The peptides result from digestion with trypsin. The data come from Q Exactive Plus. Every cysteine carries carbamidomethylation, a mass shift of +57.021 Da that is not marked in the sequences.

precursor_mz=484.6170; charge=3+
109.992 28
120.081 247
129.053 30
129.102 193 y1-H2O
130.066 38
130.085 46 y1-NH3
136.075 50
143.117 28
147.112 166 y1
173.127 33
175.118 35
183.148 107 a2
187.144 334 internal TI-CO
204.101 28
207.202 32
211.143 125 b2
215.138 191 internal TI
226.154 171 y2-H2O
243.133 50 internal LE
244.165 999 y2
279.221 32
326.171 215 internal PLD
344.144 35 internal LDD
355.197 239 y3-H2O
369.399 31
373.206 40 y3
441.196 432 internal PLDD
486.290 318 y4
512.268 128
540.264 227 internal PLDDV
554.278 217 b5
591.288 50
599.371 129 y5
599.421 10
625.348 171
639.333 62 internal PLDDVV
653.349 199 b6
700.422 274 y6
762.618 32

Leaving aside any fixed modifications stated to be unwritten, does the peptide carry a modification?
Negative.

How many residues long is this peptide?
Its length is 13 residues.

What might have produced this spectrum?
{"IPLDDVVTILEPK": "99%"}